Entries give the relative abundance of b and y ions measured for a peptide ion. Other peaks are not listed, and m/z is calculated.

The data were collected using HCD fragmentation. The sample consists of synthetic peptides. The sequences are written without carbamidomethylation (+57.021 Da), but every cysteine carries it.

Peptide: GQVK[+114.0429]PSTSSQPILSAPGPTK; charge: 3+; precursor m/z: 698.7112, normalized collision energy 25
186.087	290	b2
285.156	120	b3
490.792	679	y10(2+)
493.749	20	b9(2+)
499.287	180	y5
527.294	340	b4
554.822	20	y11(2+)
557.778	100	b10(2+)
570.325	80	y6
606.304	40	b11(2+)
657.357	290	y7
662.846	60	b12(2+)
719.388	30	b13(2+)
770.441	420	y8
784.420	460	y16(2+)
875.460	50	b17(2+)
883.525	110	y9
899.458	50	b8
905.489	290	y17(2+)
955.023	170	y18(2+)
980.578	999	y10
986.490	60	b9
1108.636	20	y11
1114.549	350	b10
1567.833	30	y16

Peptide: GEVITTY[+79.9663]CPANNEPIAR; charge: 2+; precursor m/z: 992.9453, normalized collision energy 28
175.119	120	y1
187.071	220	b2
246.156	120	y2
286.140	869	b3
359.240	20	y3
399.224	130	b4
456.293	569	y4
491.259	20	y9(2+)
500.271	140	b5
571.275	60	y10(2+)
585.336	150	y5
601.319	20	b6
699.378	130	y6
743.313	60	y12(2+)
793.837	140	y13(2+)
813.421	210	y7
844.349	50	b7
850.379	50	y14(2+)
884.458	60	y8
981.511	999	y9
1004.379	50	b8
1141.542	729	y10
1384.572	390	y11
1485.619	350	y12
1586.667	490	y13
1699.751	30	y14

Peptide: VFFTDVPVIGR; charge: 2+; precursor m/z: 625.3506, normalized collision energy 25
232.140	90	y2
247.144	689	b2
345.224	40	y3
394.213	130	b3
444.293	20	y4
495.260	60	b4
502.282	170	y9(2+)
541.346	999	y5
575.816	40	y10(2+)
610.287	150	b5
640.414	270	y6
709.356	100	b6
755.441	390	y7
856.489	599	y8
1003.557	939	y9
1150.625	40	y10

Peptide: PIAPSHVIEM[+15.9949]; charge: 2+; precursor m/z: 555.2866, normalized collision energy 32
166.053	719	y1
211.144	999	b2
282.181	480	b3
295.096	260	y2
302.166	340	b6(2+)
351.700	320	b7(2+)
379.234	20	b4
408.180	110	y3
408.242	70	b8(2+)
414.700	30	y7(2+)
450.218	30	y8(2+)
466.266	40	b5
472.764	110	b9(2+)
507.248	60	y4
603.325	340	b6
644.307	160	y5
702.393	350	b7
731.339	60	y6
815.477	180	b8
828.392	639	y7
899.429	899	y8
944.520	80	b9
1012.513	210	y9

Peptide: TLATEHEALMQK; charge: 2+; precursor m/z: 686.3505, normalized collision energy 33
147.113	390	y1
215.139	999	b2
275.171	250	y2
286.176	280	b3
387.224	50	b4
406.212	270	y3
427.206	40	b8(2+)
428.721	180	y7(2+)
483.748	20	b9(2+)
493.242	60	y8(2+)
516.266	40	b5
519.296	140	y4
543.766	260	y9(2+)
549.268	20	b10(2+)
579.285	639	y10(2+)
590.333	280	y5
635.827	160	y11(2+)
653.325	140	b6
719.376	290	y6
782.368	210	b7
853.405	380	b8
856.435	440	y7
966.489	480	b9
985.477	220	y8
1086.525	330	y9
1097.530	210	b10
1157.562	539	y10
1225.588	70	b11

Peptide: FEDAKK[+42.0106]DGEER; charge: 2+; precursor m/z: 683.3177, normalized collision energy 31
175.119	150	y1
277.118	230	b2
304.162	320	y2
392.145	470	b3
433.204	20	y3
452.230	290	y7(2+)
463.182	120	b4
487.749	569	y8(2+)
490.226	470	y4
545.262	639	y9(2+)
591.277	30	b5
605.253	509	y5
609.784	270	y10(2+)
761.383	130	b6
775.358	999	y6
876.410	110	b7
903.453	430	y7
974.490	280	y8
1062.474	50	b9
1089.517	539	y9
1191.516	20	b10
1218.560	60	y10

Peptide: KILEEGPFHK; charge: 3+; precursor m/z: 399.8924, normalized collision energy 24
147.113	170	y1
242.186	60	b2
242.660	20	b4(2+)
264.650	400	y4(2+)
284.172	190	y2
293.161	999	y5(2+)
307.181	60	b5(2+)
355.270	140	b3
357.682	190	y6(2+)
422.203	80	y7(2+)
431.240	250	y3
478.745	779	y8(2+)
484.313	440	b4
526.282	110	b9(2+)
528.293	569	y4
535.287	719	y9(2+)
585.314	589	y5
613.356	200	b5
670.377	140	b6
714.357	300	y6
843.400	310	y7
914.498	50	b8
956.484	90	y8

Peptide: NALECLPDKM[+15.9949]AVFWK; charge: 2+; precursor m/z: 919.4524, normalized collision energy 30
147.113	250	y1
186.087	619	b2
299.171	749	b3
333.192	779	y2
428.214	380	b4
480.261	639	y3
569.292	60	y9(2+)
579.329	90	y4
588.245	320	b5
594.773	70	b10(2+)
630.292	130	b11(2+)
650.366	120	y5
679.826	60	b12(2+)
701.329	250	b6
705.849	140	y11(2+)
770.370	130	y12(2+)
797.401	90	y6
826.912	240	y13(2+)
846.400	20	b14(2+)
862.431	80	y14(2+)
913.408	30	b8
925.496	160	y7
1040.523	50	y8
1041.503	80	b9
1137.576	999	y9
1188.539	30	b10
1250.660	170	y10
1259.576	80	b11
1358.644	160	b12
1410.691	160	y11
1505.713	100	b13
1539.733	140	y12
1652.818	20	y13

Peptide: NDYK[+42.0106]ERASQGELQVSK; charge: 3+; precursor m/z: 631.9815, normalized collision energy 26
147.113	20	y1
230.077	240	b2
234.145	80	y2
333.213	40	y3
393.140	90	b3
424.698	10	b6(2+)
444.743	30	y8(2+)
460.217	20	b7(2+)
461.272	30	y4
488.259	10	y9(2+)
503.733	30	b8(2+)
563.246	30	b4
567.762	20	b9(2+)
574.356	70	y5
601.828	130	y11(2+)
660.794	30	b11(2+)
666.349	470	y12(2+)
703.398	30	y6
751.402	699	y13(2+)
760.420	230	y7
781.366	10	b13(2+)
832.934	999	y14(2+)
888.479	50	y8
890.447	240	y15(2+)
919.427	20	b7
975.511	30	y9
1006.459	20	b8
1046.548	20	y10

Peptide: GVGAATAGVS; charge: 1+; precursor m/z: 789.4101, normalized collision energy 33
157.097	368	b2
205.118	88	y2
214.119	631	b3
262.140	158	y3
285.156	999	b4
333.177	88	y4
356.193	666	b5
434.225	245	y5
457.241	491	b6
505.262	70	y6
528.278	473	b7
585.299	526	b8
684.367	263	b9